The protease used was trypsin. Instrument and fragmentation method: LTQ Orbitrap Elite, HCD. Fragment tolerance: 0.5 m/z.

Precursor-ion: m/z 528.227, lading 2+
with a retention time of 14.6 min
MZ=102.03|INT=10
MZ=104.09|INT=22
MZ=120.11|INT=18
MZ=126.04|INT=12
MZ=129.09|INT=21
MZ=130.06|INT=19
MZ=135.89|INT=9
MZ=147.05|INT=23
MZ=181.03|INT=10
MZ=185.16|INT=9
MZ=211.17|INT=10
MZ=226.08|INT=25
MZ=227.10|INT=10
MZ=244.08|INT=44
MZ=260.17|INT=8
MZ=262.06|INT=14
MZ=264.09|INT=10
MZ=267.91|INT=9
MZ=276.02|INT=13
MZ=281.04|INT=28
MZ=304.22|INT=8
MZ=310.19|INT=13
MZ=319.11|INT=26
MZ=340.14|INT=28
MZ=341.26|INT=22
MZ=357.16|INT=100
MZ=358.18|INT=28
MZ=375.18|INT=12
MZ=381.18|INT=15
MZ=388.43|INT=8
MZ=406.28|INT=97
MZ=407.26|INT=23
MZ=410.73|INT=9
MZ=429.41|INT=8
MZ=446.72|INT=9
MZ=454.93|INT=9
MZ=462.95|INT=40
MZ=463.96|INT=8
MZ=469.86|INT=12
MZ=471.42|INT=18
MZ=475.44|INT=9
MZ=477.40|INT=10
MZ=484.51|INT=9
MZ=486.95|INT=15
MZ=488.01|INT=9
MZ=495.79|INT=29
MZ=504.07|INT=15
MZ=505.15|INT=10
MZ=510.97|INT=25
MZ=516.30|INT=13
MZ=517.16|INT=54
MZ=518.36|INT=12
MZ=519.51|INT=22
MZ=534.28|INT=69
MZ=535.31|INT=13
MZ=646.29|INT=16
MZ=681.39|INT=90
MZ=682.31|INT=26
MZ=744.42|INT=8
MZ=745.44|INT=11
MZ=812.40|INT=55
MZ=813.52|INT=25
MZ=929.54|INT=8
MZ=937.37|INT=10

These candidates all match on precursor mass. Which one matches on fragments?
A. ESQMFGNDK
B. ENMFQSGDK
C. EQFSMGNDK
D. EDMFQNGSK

Answer: B, ENMFQSGDK. b and y ions matched to peaks: 3 for A, 12 for B, 3 for C and 3 for D.

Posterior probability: 99%
Labelled peaks:
b3-H2O 357.16
y4 406.28
y6 681.39
y5 534.28
y7 812.40
b2 244.08
y3 319.11
y6 isotope 682.31
y7 isotope 813.52
b2-H2O 226.08
y1 147.05
y4 isotope 407.26
immonium M 104.09
p-H2O^2 519.51
y1-H2O 129.09
immonium F 120.11
y2 262.06
y5-H2O 516.30
y5 isotope 535.31
b3 375.18
a1 102.03
y5^2 267.91